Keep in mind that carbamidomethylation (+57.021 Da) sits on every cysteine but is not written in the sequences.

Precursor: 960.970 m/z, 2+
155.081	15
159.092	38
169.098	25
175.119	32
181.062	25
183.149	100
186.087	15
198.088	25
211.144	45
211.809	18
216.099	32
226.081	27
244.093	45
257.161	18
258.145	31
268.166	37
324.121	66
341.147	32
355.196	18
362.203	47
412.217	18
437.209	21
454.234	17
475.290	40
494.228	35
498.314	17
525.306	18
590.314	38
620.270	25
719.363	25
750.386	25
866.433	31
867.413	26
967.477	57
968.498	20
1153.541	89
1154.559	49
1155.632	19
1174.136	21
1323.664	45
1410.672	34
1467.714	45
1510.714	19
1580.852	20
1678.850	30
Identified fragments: 362.203 is y3 +SQK | 475.290 is y4 +L | 590.314 is y5 +D | 719.363 is y6 +E | 866.433 is y7 +F | 967.477 is y8 +T | 1153.541 is y9 +W | 1323.664 is y11 +GI | 1410.672 is y12 +S | 1467.714 is y13 +G | 244.093 is b2 +QD | 341.147 is b3 +P | 454.234 is b4 +L | 257.161 is y2-H2O | 258.145 is y2-NH3 | 226.081 is b2-H2O | 324.121 is b3-NH3 | 437.209 is b4-NH3 | 494.228 is b5-NH3 | 750.386 is b8-H2O | 216.099 is a2 | 183.149 is internal PL-CO | 211.144 is internal PL | 268.166 is internal PLG | 355.196 is internal PLGS | 525.306 is internal PLGSGI | 159.092 is W immonium
First choice: QDPLGSGIWTFEDLSQK (confident, 99%)
Modifications: none
Molecular formula: C86H129N21O29
Calculated mass: 1919.9265 Da
Bond coverage: 12 of 16
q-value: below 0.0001
Neutral mass: 1919.925 Da

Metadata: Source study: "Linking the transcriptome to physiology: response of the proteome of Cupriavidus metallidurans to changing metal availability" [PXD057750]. Sample: Cupriavidus metallidurans CH34. Sample conditions: medium: Tris-buffered mineral salt medium with sodium gluconate. The proteins were cleaved with trypsin. Acquisition details: instrument Orbitrap Exploris 480, fragmentation HCD.